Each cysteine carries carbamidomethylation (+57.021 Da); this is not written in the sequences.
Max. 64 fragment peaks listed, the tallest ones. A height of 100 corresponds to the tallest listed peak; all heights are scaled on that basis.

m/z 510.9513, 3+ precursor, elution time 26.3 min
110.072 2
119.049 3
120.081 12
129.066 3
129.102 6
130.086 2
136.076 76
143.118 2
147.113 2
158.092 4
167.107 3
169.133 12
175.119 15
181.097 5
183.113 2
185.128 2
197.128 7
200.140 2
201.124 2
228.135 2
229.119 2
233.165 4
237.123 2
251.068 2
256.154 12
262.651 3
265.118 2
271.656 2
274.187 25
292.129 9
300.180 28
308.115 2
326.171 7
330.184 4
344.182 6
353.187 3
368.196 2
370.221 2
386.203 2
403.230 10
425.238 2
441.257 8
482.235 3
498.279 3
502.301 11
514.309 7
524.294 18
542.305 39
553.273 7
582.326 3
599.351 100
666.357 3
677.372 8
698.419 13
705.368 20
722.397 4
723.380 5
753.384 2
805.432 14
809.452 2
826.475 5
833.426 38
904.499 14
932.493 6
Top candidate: RVGGATYQVPVEVR 0.99
Formula: C67H111N21O20; Theoretical neutral mass: 1529.8314 Da; Matched intensity: 87%; Backbone bonds with an ion: 10 of 13; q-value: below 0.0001; Protein match: Small ribosomal subunit protein uS7 (rpsG, Q1D778); Location: 79-92; Taxon: Myxococcus xanthus; Order not fixed by the main ion series: R1-G4
What each peak is:
110.072 2 ?
119.049 3 ?
120.081 12 b2-NH3++
129.066 3 GA internal
129.102 6 ?
130.086 2 ?
136.076 76 immonium Y
143.118 2 ?
147.113 2 ?
158.092 4 y1-NH3+
167.107 3 ?
169.133 12 VP-CO internal
175.119 15 y1+
181.097 5 ?
183.113 2 ?
185.128 2 ?
197.128 7 VP internal
200.140 2 QV-CO internal
201.124 2 VE-CO internal
228.135 2 QV internal
229.119 2 VE internal
233.165 4 ?
237.123 2 TY-CO internal
251.068 2 ?
256.154 12 ?
262.651 3 b6-H2O++
265.118 2 TY internal
271.656 2 b6++
274.187 25 y2+
292.129 9 YQ internal
300.180 28 y5++
308.115 2 ?
326.171 7 PVE internal
330.184 4 ?
344.182 6 b7-H2O++
353.187 3 b7++
368.196 2 ?
370.221 2 b4+
386.203 2 y3-NH3+
403.230 10 y3+
425.238 2 VPVE internal
441.257 8 b5+
482.235 3 ?
498.279 3 ?
502.301 11 y4+
514.309 7 a6+
524.294 18 b6-H2O+
542.305 39 b6+
553.273 7 ?
582.326 3 y5-NH3+
599.351 100 y5+
666.357 3 ?
677.372 8 a7+
698.419 13 y6+
705.368 20 b7+
722.397 4 ?
723.380 5 ?
753.384 2 ?
805.432 14 a8+
809.452 2 y7-NH3+
826.475 5 y7+
833.426 38 b8+
904.499 14 a9+
932.493 6 b9+

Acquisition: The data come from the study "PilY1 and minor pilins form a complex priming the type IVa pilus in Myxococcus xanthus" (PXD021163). The sample was taken from Myxococcus xanthus DK 1622. Sample conditions: strain: DK1622 derivative. Protease for the digest: trypsin. The measurements were made on Q Exactive.